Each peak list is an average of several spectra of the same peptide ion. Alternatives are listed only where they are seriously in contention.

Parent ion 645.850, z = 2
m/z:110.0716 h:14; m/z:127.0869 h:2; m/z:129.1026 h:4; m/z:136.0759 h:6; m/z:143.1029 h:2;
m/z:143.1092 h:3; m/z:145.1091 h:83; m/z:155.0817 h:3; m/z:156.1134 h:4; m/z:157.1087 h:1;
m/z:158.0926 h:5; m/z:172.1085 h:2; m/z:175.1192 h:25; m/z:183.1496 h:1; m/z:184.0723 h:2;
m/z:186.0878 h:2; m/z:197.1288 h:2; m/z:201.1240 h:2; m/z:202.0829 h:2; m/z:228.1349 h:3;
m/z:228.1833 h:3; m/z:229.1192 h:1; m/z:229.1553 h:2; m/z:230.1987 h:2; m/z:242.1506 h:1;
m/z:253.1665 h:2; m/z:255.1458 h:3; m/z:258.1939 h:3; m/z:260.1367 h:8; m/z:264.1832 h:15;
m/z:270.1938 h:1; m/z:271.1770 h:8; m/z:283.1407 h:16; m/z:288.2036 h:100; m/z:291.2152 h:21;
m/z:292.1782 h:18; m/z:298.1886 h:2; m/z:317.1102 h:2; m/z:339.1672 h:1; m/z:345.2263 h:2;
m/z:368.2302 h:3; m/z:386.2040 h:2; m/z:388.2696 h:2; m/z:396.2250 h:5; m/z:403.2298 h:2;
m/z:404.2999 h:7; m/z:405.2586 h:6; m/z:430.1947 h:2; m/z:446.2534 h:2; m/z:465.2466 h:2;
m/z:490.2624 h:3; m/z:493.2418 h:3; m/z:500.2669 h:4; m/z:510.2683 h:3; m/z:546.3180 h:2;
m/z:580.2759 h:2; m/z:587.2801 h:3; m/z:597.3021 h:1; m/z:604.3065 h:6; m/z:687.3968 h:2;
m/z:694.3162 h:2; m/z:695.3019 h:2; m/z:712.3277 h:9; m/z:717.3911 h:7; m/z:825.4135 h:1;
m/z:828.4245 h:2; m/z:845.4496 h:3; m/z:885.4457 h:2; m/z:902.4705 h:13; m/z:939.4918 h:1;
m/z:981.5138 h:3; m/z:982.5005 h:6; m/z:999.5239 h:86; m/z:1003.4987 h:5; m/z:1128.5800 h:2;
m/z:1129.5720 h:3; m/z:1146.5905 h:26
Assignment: (+144.10)-FPGQLNSDLR
P(correct): 0.99
Competing matches: -
Modified residues: an iTRAQ 4-plex tag on the N-terminus
Backbone bonds with an ion: 9 of 9
Organism: Plasmodium falciparum
Residues the ladder does not order: none
Ion assignments:
  175.12 y1 +R
  288.20 y2 +L
  403.23 y3 +D
  490.26 y4 +S
  604.31 y5 +N
  717.39 y6 +L
  845.45 y7 +Q
  902.47 y8 +G
  999.52 y9 +P
  500.27 y9++
  292.18 b1 +(+144.10)-F
  446.25 b3 +PG
  687.40 b5 +QL
  1003.50 b8 +NSD
  157.11 y1-H2O
  158.09 y1-NH3
  270.19 y2-H2O
  271.18 y2-NH3
  386.20 y3-NH3
  587.28 y5-NH3
  828.42 y7-NH3
  885.45 y8-NH3
  981.51 y9-H2O
  982.50 y9-NH3
  264.18 a1
  127.09 internal-PG-CO
  155.08 internal-PG
  184.07 internal-NS-H2O
  186.09 internal-GQ
  201.12 internal-DL-CO
  202.08 internal-NS
  228.13 internal-LN
  229.12 internal-DL
  242.15 internal-QL
  283.14 internal-PGQ
  317.11 internal-NSD
  396.23 internal-PGQL
  430.19 internal-LNSD
  510.27 internal-PGQLN
  597.30 internal-PGQLNS
  145.11 tag ion

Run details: Material from Plasmodium falciparum was analysed. Fragmentation by HCD.